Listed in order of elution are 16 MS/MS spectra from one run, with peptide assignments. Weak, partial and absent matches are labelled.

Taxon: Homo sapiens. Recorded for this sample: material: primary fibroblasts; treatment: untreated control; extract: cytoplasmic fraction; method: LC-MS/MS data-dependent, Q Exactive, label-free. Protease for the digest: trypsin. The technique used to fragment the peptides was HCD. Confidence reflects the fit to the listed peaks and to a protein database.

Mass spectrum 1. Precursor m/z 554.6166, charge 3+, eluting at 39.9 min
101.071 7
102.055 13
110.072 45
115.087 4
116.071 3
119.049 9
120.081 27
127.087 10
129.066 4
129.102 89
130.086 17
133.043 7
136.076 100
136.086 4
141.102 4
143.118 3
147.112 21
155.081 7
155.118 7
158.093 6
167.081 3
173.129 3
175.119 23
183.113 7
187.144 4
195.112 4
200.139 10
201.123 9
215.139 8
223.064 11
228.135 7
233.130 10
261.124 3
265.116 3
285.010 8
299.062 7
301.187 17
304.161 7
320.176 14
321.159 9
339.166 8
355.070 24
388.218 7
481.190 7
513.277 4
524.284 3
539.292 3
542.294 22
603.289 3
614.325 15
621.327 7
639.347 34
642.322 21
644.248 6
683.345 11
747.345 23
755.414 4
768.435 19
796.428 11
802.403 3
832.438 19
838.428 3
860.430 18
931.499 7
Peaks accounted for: [(129.10, "y1-H2O+"), (130.09, "y1-NH3+"), (136.08, "Y immonium"), (147.11, "y1+"), (301.19, "y3+"), (320.18, "y7++"), (339.17, "int PPGS"), (388.22, "y4+"), (524.28, "y6-H2O+"), (539.29, "b5-CH4SO+"), (542.29, "y6+"), (603.29, "b5+"), (639.35, "y7+"), (683.35, "b7-CH4SO+"), (747.35, "b7+"), (796.43, "b8-CH4SO+"), (802.40, "y8+"), (832.44, "a8+"), (860.43, "b8+")]
Peptide candidates: {"RAM[Oxidation]LDSGIYPPGSPGK": "99%"}

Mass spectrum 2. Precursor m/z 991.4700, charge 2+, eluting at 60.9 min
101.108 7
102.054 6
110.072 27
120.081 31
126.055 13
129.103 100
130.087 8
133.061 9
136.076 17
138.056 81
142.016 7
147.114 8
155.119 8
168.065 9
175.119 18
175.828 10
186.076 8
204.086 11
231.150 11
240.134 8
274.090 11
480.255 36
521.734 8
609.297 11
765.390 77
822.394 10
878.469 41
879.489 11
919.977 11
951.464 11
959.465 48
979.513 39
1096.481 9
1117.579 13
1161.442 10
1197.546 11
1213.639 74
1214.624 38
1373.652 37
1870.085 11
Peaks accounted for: [(101.11, "a1+"), (102.05, "E immonium"), (110.07, "H immonium"), (120.08, "F immonium"), (175.12, "y1+"), (480.26, "y4+"), (609.30, "y5+"), (765.39, "y7+"), (878.47, "y8+"), (959.47, "precursor-CH4SO++"), (979.51, "y9+"), (1213.64, "y11+"), (1373.65, "b12+")]
Peptide candidates: {"KFM[Oxidation]ADC[Carbamidomethyl]PHTIGVEFGTR": "90%"}

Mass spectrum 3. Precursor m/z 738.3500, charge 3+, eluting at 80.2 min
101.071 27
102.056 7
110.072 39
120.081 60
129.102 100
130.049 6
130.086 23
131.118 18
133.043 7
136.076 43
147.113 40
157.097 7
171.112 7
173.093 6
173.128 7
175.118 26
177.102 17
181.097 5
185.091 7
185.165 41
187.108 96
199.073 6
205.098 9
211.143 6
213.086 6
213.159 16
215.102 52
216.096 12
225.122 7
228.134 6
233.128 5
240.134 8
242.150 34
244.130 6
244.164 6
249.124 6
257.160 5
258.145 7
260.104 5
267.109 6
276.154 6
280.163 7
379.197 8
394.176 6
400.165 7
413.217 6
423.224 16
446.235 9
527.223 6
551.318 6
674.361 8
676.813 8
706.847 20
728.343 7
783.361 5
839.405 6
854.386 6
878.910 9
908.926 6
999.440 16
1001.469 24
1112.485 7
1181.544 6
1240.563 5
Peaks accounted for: [(101.07, "Q immonium"), (102.06, "E immonium"), (120.08, "F immonium"), (129.10, "y1-H2O+"), (130.09, "y1-NH3+"), (133.04, "C(cam) immonium"), (147.11, "y1+"), (187.11, "a2+"), (215.10, "b2+"), (258.15, "y2-H2O+"), (276.15, "y2+"), (423.22, "y3+"), (551.32, "y4+"), (728.34, "y11++"), (839.41, "y6+"), (878.91, "y14++"), (999.44, "y7+"), (1240.56, "y9+")]
Peptide candidates: {"DVLQAETSQQLC[Carbamidomethyl]C[Carbamidomethyl]QKFEK selected as M+1": "90%"}

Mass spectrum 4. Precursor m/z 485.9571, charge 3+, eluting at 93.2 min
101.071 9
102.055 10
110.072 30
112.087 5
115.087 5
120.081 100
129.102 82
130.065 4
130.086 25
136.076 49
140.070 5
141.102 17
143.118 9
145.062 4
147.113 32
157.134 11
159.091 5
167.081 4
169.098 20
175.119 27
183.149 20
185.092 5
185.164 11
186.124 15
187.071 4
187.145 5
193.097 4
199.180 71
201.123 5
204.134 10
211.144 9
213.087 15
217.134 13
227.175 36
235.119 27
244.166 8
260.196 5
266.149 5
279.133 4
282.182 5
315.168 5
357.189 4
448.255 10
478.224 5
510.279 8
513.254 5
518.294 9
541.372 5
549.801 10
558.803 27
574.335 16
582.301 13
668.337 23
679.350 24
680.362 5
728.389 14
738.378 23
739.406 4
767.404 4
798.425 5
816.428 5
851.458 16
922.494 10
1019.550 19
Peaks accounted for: [(102.06, "E immonium"), (129.10, "y1-H2O+"), (130.09, "y1-NH3+"), (136.08, "Y immonium"), (147.11, "y1+"), (186.12, "y2-H2O+"), (199.18, "a2+"), (204.13, "y2+"), (227.18, "b2+"), (266.15, "int PPA"), (282.18, "int PAL"), (315.17, "y3-H2O+"), (510.28, "y10++"), (518.29, "y5+"), (549.80, "y11-H2O++"), (558.80, "y11++"), (738.38, "y7+"), (851.46, "y8+"), (922.49, "y9+"), (1019.55, "y10+")]
Peptide candidates: {"LIIPPALGYGKEGK": "99%"}

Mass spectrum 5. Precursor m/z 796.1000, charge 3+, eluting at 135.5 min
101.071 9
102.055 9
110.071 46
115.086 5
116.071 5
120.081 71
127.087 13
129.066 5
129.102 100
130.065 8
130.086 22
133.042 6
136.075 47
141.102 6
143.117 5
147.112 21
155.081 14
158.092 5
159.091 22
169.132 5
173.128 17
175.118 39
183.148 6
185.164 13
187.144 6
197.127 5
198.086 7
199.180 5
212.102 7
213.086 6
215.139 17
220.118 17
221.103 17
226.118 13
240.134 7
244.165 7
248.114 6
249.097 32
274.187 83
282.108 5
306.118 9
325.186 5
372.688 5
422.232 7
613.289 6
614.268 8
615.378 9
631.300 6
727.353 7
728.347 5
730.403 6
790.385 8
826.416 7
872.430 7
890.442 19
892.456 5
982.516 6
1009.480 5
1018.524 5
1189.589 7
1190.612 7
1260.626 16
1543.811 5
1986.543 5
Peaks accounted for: [(101.07, "a1+"), (110.07, "H immonium"), (133.04, "C(cam) immonium"), (158.09, "y1-NH3+"), (175.12, "y1+"), (248.11, "b2-H2O+"), (249.10, "b2-NH3+"), (274.19, "y2+"), (306.12, "b3-NH3+"), (325.19, "int PNI"), (372.69, "b7++"), (422.23, "b8++"), (613.29, "b6-H2O+"), (614.27, "b6-NH3+"), (615.38, "y5+"), (631.30, "b6+"), (727.35, "b7-NH3+"), (730.40, "y6+"), (826.42, "b8-NH3+"), (872.43, "y7-H2O+"), (890.44, "y7+"), (1018.52, "y8+"), (1189.59, "y10+"), (1260.63, "y11+"), (1543.81, "y14+")]
Peptide candidates: {"QHGPPNIVVAIAGNKC[Carbamidomethyl]DLIDVR": "90%"}

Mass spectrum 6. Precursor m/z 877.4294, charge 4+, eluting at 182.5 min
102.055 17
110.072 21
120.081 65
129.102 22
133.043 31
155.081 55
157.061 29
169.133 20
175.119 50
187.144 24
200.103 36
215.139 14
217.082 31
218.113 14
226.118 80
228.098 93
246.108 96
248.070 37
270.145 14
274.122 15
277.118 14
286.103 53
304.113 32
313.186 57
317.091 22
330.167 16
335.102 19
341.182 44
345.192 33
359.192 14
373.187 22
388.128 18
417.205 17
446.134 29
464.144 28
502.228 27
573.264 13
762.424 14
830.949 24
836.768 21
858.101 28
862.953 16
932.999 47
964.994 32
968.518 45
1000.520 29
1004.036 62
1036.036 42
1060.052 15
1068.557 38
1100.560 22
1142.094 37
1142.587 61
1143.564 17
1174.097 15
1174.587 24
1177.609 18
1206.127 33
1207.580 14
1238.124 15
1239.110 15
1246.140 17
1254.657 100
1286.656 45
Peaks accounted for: [(102.06, "E immonium"), (110.07, "H immonium"), (120.08, "F immonium"), (133.04, "C(cam) immonium"), (175.12, "y1+"), (200.10, "int AAG"), (218.11, "a3+"), (226.12, "int PGA"), (228.10, "b3-H2O+"), (246.11, "b3+"), (286.10, "int SSE-H2O"), (304.11, "int SSE"), (317.09, "int C[Carbamidomethyl]SS-H2O"), (330.17, "int SEL"), (335.10, "int C[Carbamidomethyl]SS"), (341.18, "b4-H2O+"), (359.19, "b4+"), (373.19, "int PGAF"), (464.14, "int C[Carbamidomethyl]SSE"), (502.23, "int PGAFE"), (573.26, "int PGAFEA"), (830.95, "y13-CH4SO++"), (858.10, "y22+++"), (862.95, "y13++"), (933.00, "y15-CH4SO++"), (964.99, "y15++"), (968.52, "y16-CH4SO++"), (1000.52, "y16++"), (1004.04, "y17-CH4SO++"), (1036.04, "y17++"), (1068.56, "y18-CH4SO++"), (1100.56, "y18++"), (1142.09, "y19-CH4SO++"), (1142.59, "y19-CH4SO++ iso1"), (1174.10, "y19++"), (1206.13, "y21-CH4SO++"), (1238.12, "y21++"), (1286.66, "y22++")]
Peptide candidates: {"SGTIC[Carbamidomethyl]SSELPGAFEAAGFHLNEHLYNM[Oxidation]IIRR": "90%"}

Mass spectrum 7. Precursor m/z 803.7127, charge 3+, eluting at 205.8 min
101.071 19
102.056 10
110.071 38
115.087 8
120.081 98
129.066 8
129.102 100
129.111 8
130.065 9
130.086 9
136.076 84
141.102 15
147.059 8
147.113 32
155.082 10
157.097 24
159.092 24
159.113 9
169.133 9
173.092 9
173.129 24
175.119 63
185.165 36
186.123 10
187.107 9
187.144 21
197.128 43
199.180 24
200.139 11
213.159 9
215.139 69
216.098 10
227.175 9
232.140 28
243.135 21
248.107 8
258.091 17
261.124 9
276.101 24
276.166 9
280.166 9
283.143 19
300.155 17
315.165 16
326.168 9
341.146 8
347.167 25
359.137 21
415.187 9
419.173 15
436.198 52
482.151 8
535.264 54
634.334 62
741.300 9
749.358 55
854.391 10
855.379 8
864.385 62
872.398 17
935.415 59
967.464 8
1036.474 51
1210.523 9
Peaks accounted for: [(102.06, "E immonium"), (175.12, "y1+"), (276.17, "y2+"), (300.16, "int GEL"), (419.17, "y3-NH3+"), (436.20, "y3+"), (535.26, "y4+"), (634.33, "y5+"), (749.36, "y6+"), (864.39, "y7+"), (935.42, "y8+"), (1036.47, "y9+")]
Peptide candidates: {"[Carbamyl]-ELTNDGELILTMTADDVVC[Carbamidomethyl]TR": "90%"}

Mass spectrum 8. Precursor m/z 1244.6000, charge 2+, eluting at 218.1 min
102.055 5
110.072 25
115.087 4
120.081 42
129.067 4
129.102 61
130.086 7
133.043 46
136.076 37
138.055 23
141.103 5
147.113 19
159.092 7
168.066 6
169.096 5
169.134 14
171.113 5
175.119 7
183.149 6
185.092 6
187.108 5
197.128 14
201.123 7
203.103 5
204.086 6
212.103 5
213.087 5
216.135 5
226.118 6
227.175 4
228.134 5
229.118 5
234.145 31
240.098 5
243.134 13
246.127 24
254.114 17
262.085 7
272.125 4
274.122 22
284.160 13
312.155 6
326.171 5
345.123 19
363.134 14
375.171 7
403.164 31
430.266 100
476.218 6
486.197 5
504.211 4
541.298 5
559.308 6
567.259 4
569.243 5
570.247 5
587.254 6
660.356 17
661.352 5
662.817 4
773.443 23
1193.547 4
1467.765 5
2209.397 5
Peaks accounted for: [(102.06, "E immonium"), (120.08, "F immonium"), (129.10, "y1-H2O+"), (130.09, "y1-NH3+"), (133.04, "C(cam) immonium"), (147.11, "y1+"), (185.09, "b2-H2O+"), (203.10, "b2+"), (216.14, "y2-H2O+"), (234.15, "y2+"), (284.16, "int PVS"), (326.17, "int EPV"), (345.12, "b3-H2O+"), (363.13, "b3+"), (375.17, "int TC[Carbamidomethyl]L"), (403.16, "int C[Carbamidomethyl]LE"), (430.27, "y4+"), (476.22, "b4+"), (504.21, "int TC[Carbamidomethyl]LE"), (541.30, "y5-H2O+"), (559.31, "y5+"), (587.25, "b5-H2O+"), (660.36, "y6+"), (773.44, "y7+")]
Peptide candidates: {"TTC[Carbamidomethyl]LEFFSNATDVEVLTEPVSK selected as M+1": "70%", "TTC[Carbamidomethyl]LEFFSN[Deamidated]ATDVEVLTEPVSK": "20%"}

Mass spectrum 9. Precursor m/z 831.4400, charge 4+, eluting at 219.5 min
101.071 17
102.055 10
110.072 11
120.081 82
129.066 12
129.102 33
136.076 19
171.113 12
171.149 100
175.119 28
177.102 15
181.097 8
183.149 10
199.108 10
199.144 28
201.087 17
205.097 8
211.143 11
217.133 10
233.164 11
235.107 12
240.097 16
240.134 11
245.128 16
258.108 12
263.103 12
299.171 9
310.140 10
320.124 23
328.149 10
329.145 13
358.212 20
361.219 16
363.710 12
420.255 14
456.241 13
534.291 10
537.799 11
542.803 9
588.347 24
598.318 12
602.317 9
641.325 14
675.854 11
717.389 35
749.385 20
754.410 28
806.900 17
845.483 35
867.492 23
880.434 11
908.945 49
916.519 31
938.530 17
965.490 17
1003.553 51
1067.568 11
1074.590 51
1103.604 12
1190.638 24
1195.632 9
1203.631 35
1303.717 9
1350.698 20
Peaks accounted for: [(101.07, "Q immonium"), (102.06, "E immonium"), (120.08, "F immonium"), (171.11, "int LG"), (171.15, "a2+"), (175.12, "y1+"), (177.10, "int GF-CO"), (181.10, "int PT-H2O"), (199.11, "int PT"), (199.14, "b2+"), (201.09, "int AE"), (205.10, "int GF"), (235.11, "int FD-CO"), (240.10, "int EQ-H2O"), (258.11, "int EQ"), (263.10, "int FD"), (299.17, "int GQL"), (310.14, "int PTE-H2O"), (320.12, "int GFD"), (328.15, "int PTE"), (329.15, "int AEQ"), (361.22, "y3+"), (456.24, "int PTEK"), (537.80, "y10++"), (588.35, "y5+"), (602.32, "y11++"), (641.33, "int PTEKGQ"), (675.85, "y12++"), (717.39, "y6+"), (749.39, "y13++"), (806.90, "y14++"), (845.48, "y7+"), (880.43, "y15++"), (908.95, "y16++"), (916.52, "y8+"), (965.49, "y17++"), (1003.55, "y9+"), (1074.59, "y10+"), (1203.63, "y11+"), (1350.70, "y12+")]
Peptide candidates: {"VVPTEKGQLLAEQLGFDFFEASAKENISVR": "99%"}

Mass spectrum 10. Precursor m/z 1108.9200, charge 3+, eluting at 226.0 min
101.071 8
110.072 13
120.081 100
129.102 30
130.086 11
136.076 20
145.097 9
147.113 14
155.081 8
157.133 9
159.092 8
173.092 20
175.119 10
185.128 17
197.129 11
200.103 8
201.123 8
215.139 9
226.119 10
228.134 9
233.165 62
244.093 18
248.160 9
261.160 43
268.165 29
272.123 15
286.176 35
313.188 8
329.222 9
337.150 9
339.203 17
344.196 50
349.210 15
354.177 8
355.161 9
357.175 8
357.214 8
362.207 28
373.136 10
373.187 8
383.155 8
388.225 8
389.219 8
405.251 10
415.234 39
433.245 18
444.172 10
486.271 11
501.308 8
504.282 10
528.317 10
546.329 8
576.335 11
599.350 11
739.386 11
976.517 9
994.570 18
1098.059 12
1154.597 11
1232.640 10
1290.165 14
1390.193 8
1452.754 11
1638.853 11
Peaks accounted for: [(101.07, "Q immonium"), (120.08, "F immonium"), (129.10, "y1-H2O+"), (130.09, "y1-NH3+"), (136.08, "Y immonium"), (145.10, "int TA-CO"), (147.11, "y1+"), (155.08, "int TA-H2O"), (157.13, "int AL-CO"), (173.09, "int TA"), (185.13, "int AL"), (197.13, "int LT-H2O"), (200.10, "int AQ"), (201.12, "int LS"), (215.14, "int LT"), (228.13, "int IN"), (233.17, "a2+"), (244.09, "int QD"), (248.16, "y2+"), (261.16, "b2+"), (268.17, "int LTA-H2O"), (272.12, "int DGV"), (286.18, "int LTA"), (313.19, "int LAQ"), (344.20, "b3-H2O+"), (349.21, "y3+"), (357.18, "int INE"), (357.21, "int TALA"), (362.21, "b3+"), (373.14, "int NEE"), (405.25, "a4+"), (415.23, "b4-H2O+"), (433.25, "b4+"), (444.17, "int NEEA"), (501.31, "y5-H2O+"), (528.32, "b5-H2O+"), (546.33, "b5+"), (576.34, "y6+"), (599.35, "b6-H2O+"), (739.39, "y7+"), (976.52, "y18++"), (994.57, "y9+"), (1098.06, "y20++"), (1154.60, "y21++"), (1232.64, "y23++"), (1290.17, "y24++"), (1452.75, "y13+"), (1638.85, "y15+")]
Peptide candidates: {"FLTALAQDGVINEEALSVTELDRVYGGLTTK selected as M+1": "90%"}

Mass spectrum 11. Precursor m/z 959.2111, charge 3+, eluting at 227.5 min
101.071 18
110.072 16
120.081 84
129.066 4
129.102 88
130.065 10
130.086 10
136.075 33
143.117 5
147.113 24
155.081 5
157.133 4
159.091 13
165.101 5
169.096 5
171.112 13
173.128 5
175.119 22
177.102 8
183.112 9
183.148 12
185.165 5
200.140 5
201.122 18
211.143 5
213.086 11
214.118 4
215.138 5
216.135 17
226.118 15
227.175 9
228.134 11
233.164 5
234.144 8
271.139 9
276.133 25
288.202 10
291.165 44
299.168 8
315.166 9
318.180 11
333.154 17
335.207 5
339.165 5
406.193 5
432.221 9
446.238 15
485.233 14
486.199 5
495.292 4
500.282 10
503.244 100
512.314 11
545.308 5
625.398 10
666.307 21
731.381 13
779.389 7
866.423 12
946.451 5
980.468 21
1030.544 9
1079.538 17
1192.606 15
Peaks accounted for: [(101.07, "Q immonium"), (120.08, "F immonium"), (129.10, "y1-H2O+"), (130.09, "y1-NH3+"), (136.08, "Y immonium"), (143.12, "a2+"), (147.11, "y1+"), (159.09, "W immonium"), (171.11, "b2+"), (173.13, "int LS-CO"), (183.11, "int LS-H2O"), (200.14, "int QV-CO"), (201.12, "int LS"), (213.09, "int PD"), (214.12, "int VN"), (216.14, "y2-H2O+"), (227.18, "int IL"), (228.13, "int QV"), (234.14, "y2+"), (271.14, "int NGV"), (276.13, "int FQ"), (291.17, "y3+"), (315.17, "int NSL"), (318.18, "b3+"), (333.15, "int GFQ"), (406.19, "y4+"), (432.22, "int GFQV"), (446.24, "b4+"), (485.23, "y5-H2O+"), (503.24, "y5+"), (545.31, "b5+"), (666.31, "y6+"), (731.38, "b6+"), (779.39, "y7+"), (866.42, "y8+"), (980.47, "y9+"), (1079.54, "y10+"), (1192.61, "y11+")]
Peptide candidates: {"LGFQVWLKNGVILSKLVNSLYPDGSK": "99%"}

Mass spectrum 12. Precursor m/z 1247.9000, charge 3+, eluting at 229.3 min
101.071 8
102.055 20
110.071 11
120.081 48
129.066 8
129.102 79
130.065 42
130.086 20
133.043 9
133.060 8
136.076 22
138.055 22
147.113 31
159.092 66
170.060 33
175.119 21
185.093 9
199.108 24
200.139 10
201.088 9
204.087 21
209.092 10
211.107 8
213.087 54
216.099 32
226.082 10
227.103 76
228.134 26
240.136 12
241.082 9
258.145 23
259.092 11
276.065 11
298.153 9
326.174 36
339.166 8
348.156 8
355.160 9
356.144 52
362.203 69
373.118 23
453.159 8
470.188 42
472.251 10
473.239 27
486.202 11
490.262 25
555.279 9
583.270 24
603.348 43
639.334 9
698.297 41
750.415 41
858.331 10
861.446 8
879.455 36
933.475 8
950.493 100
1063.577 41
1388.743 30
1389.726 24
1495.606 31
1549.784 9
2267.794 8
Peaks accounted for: [(101.07, "Q immonium"), (102.06, "E immonium"), (120.08, "F immonium"), (129.10, "y1-H2O+"), (130.09, "y1-NH3+"), (133.04, "C(cam) immonium"), (147.11, "y1+"), (159.09, "W immonium"), (185.09, "int PD-CO"), (199.11, "int EP-CO"), (200.14, "int NL-CO"), (201.09, "int AE"), (209.09, "int EP-H2O"), (213.09, "int PD"), (216.10, "int NT"), (227.10, "int EP"), (228.13, "int NL"), (241.08, "int EE-H2O"), (258.15, "y2-NH3+"), (259.09, "int EE"), (276.07, "int DC[Carbamidomethyl]"), (298.15, "b2-NH3+"), (348.16, "int AEF"), (356.14, "int EPE"), (362.20, "y3+"), (373.12, "int DC[Carbamidomethyl]P"), (470.19, "int PEEN"), (472.25, "y4-H2O+"), (473.24, "y4-NH3+"), (486.20, "int LDC[Carbamidomethyl]P"), (490.26, "y4+"), (583.27, "int PEENL"), (603.35, "y5+"), (639.33, "int PDLIAE"), (698.30, "int PEENLD"), (750.42, "y6+"), (861.45, "y7-H2O+"), (879.46, "y7+"), (933.48, "y8-NH3+"), (950.49, "y8+"), (1063.58, "y9+"), (1388.74, "y12+"), (1495.61, "b12+")]
Peptide candidates: {"WKGFSDEDNTWEPEENLDC[Carbamidomethyl]PDLIAEFLQSQK selected as M+1": "85%", "anything else": "15%"}

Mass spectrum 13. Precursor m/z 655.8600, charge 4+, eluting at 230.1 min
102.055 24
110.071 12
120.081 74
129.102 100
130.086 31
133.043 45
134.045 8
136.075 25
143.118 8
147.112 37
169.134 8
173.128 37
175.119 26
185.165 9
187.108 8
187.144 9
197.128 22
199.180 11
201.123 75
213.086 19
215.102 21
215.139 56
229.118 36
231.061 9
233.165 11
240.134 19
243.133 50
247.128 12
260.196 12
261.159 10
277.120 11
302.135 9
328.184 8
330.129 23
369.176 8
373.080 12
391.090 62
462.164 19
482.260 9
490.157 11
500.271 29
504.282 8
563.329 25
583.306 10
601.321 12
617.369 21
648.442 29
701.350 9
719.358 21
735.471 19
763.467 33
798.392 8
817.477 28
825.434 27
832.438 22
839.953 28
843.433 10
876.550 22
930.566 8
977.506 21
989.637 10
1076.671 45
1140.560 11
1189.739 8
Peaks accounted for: [(102.06, "E immonium"), (120.08, "F immonium"), (129.10, "y1-H2O+"), (130.09, "y1-NH3+"), (133.04, "C(cam) immonium"), (134.05, "C(cam) immonium iso1"), (147.11, "y1+"), (187.14, "y3++"), (215.14, "a2+"), (243.13, "b2+"), (260.20, "y2+"), (328.18, "int DVL"), (330.13, "int N[Deamidated]DV"), (391.09, "int C[Carbamidomethyl]N[Deamidated]D"), (482.26, "b4-H2O+"), (490.16, "int VC[Carbamidomethyl]N[Deamidated]D"), (500.27, "b4+"), (504.28, "int LDKF"), (648.44, "y5+"), (763.47, "y6+"), (825.43, "b21+++"), (839.95, "y14++"), (876.55, "y7+"), (989.64, "y8+"), (1076.67, "y9+"), (1189.74, "y10+")]
Peptide candidates: {"IEKELETVC[Carbamidomethyl]N[Deamidated]DVLSLLDKFLIK": "99%"}

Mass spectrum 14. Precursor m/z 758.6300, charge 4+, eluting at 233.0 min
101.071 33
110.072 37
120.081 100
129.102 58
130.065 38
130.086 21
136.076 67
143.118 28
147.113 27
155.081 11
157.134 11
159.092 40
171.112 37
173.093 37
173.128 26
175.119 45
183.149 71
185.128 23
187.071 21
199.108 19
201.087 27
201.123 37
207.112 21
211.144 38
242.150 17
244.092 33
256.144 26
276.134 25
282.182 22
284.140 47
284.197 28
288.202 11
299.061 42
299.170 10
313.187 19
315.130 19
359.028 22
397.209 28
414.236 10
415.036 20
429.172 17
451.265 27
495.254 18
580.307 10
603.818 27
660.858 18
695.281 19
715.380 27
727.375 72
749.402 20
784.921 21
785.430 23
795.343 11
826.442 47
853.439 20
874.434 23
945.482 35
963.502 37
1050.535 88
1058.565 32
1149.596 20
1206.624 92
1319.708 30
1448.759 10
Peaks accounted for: [(101.07, "Q immonium"), (110.07, "H immonium"), (120.08, "F immonium"), (136.08, "Y immonium"), (143.12, "int LG-CO"), (157.13, "int IA-CO"), (159.09, "W immonium"), (171.11, "int LG"), (173.09, "a2+"), (173.13, "int VT-CO"), (175.12, "y1+"), (183.15, "int PI-CO"), (185.13, "int IA"), (187.07, "int AD"), (199.11, "int TP"), (201.09, "b2+"), (201.12, "int VT"), (211.14, "int PI"), (244.09, "int EN"), (256.14, "int PW-CO"), (276.13, "int QF"), (282.18, "int PIA"), (284.14, "int PW"), (288.20, "y2+"), (315.13, "b3+"), (397.21, "int PIAD"), (429.17, "b4+"), (451.27, "y3+"), (580.31, "y4+"), (603.82, "y10++"), (695.28, "b6-NH3+"), (727.38, "y5+"), (826.44, "y6+"), (853.44, "y14-H2O++"), (945.48, "y7-H2O+"), (963.50, "y7+"), (1050.54, "y8+"), (1149.60, "y9+"), (1206.62, "y10+"), (1319.71, "y11+"), (1448.76, "y12+")]
Peptide candidates: {"AENNPWVTPIADQFQ[Deamidated]LGVSHVFEYIR": "60%", "AENNPWVTPIADQ[Deamidated]FQLGVSHVFEYIR": "25%", "AENNPWVTPIADQFQLGVSHVFEYIR selected as M+1": "5%"}

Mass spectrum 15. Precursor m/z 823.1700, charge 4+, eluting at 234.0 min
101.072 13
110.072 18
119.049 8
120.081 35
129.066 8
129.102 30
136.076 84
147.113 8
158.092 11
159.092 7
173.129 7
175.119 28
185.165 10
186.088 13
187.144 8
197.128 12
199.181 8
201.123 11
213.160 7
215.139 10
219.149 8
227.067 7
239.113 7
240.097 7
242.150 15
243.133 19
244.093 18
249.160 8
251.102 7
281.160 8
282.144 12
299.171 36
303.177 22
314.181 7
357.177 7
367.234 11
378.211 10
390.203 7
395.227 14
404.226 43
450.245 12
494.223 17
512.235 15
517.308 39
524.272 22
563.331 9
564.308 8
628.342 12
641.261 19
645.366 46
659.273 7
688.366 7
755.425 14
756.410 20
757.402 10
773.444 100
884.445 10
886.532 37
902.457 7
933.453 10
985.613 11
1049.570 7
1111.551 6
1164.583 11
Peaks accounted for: [(101.07, "a1+"), (110.07, "H immonium"), (120.08, "F immonium"), (129.07, "int GA"), (136.08, "Y immonium"), (158.09, "a2+"), (175.12, "y1+"), (186.09, "b2+"), (187.14, "int IT-CO"), (197.13, "int IT-H2O"), (215.14, "int IT"), (239.11, "int HT"), (242.15, "int IQ"), (243.13, "int LE"), (244.09, "int NE"), (281.16, "b3-H2O+"), (282.14, "b3-NH3+"), (299.17, "b3+"), (303.18, "y3+"), (314.18, "y6-H2O++"), (357.18, "int NEI"), (378.21, "y7-H2O++"), (390.20, "int LEF"), (395.23, "b4-NH3+"), (404.23, "y4+"), (517.31, "y5+"), (524.27, "b5-NH3+"), (628.34, "y6-NH3+"), (645.37, "y6+"), (688.37, "b6+"), (755.43, "y7-H2O+"), (756.41, "y7-NH3+"), (884.45, "b8-H2O+"), (902.46, "b8+"), (933.45, "b17-H2O++"), (1049.57, "y9+"), (1111.55, "b20-H2O++"), (1164.58, "y10+")]
Peptide candidates: {"QGLLEFVDITATNHTNEIQDYLQQLTGAR selected as M+1": "90%"}

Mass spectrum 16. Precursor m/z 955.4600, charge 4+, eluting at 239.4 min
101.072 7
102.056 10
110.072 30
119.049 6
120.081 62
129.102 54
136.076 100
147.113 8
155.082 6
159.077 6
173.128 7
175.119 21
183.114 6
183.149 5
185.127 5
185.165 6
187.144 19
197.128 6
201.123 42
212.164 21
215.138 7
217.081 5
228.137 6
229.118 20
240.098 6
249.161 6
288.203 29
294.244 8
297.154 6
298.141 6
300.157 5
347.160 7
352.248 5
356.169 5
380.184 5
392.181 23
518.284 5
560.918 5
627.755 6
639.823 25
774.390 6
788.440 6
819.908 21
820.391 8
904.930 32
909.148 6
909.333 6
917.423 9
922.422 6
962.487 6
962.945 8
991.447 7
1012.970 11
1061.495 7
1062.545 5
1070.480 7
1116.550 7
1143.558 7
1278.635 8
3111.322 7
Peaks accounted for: [(101.07, "Q immonium"), (102.06, "E immonium"), (110.07, "H immonium"), (120.08, "F immonium"), (136.08, "Y immonium"), (159.08, "int AS"), (175.12, "y1+"), (185.13, "int LA"), (201.12, "a2+"), (217.08, "int DT"), (229.12, "b2+"), (288.20, "y2+"), (356.17, "int FHA"), (392.18, "b3+"), (518.28, "y8++"), (639.82, "y10++"), (904.93, "y15++"), (1012.97, "y17++"), (1070.48, "y18++"), (1278.64, "y10+")]
Peptide candidates: {"DLYLASVFHATAFELDTDGNPFDQDIYGREELR selected as M+1": "90%"}